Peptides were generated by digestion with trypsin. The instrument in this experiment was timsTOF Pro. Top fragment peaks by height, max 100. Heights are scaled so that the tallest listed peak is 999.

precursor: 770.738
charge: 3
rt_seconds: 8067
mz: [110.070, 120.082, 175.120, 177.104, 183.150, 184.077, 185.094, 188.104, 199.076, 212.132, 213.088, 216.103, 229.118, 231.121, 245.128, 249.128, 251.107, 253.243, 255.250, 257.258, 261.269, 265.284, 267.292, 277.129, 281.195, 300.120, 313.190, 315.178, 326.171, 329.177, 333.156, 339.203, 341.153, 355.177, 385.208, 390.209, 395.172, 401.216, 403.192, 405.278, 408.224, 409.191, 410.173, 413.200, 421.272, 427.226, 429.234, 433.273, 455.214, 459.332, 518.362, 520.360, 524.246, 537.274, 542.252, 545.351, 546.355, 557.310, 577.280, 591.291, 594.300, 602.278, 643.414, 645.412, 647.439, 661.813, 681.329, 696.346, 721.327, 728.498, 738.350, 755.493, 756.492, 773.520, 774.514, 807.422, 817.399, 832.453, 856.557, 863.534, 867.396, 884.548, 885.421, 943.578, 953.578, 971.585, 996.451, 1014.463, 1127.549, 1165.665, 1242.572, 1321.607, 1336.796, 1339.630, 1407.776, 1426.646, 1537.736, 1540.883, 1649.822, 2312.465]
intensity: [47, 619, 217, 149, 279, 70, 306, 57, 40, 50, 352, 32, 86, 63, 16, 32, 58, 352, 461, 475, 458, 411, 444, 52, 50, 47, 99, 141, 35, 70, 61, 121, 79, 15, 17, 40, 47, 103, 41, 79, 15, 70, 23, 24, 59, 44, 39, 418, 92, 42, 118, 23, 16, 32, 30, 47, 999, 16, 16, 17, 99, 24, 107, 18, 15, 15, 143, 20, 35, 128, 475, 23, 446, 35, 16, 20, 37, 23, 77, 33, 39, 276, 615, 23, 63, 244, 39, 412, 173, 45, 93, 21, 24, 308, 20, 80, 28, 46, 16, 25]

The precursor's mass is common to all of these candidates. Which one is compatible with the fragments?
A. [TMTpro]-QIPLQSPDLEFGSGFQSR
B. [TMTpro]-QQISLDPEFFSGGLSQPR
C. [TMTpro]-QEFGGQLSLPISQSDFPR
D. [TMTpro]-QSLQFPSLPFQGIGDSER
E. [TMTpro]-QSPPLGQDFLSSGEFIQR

Answer: A

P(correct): 0.99
Assigned peaks: [(175.12, "y1"), (390.21, "y3"), (537.27, "y4"), (594.30, "y5"), (681.33, "y6"), (738.35, "y7"), (885.42, "y8"), (1014.46, "y9"), (1127.55, "y10"), (1242.57, "y11"), (1339.63, "y12"), (1426.65, "y13"), (433.27, "b1"), (546.36, "b2"), (643.41, "b3"), (756.49, "b4"), (884.55, "b5"), (971.59, "b6"), (245.13, "y2-NH3"), (577.28, "y5-NH3"), (721.33, "y7-NH3"), (996.45, "y9-H2O"), (1321.61, "y12-H2O"), (661.81, "y12-NH3^2+"), (953.58, "b6-H2O"), (1165.67, "b8-H2O"), (1407.78, "b10-H2O"), (405.28, "a1"), (518.36, "a2"), (728.50, "a4"), (856.56, "a5"), (213.09, "int(PD)"), (229.12, "int(DL)"), (300.12, "int(SPD)"), (326.17, "int(PDL)"), (333.16, "int(GFQ)"), (339.20, "int(PLQ)"), (413.20, "int(SPDL)"), (455.21, "int(PDLE)"), (602.28, "int(PDLEF)"), (120.08, "immonium F")]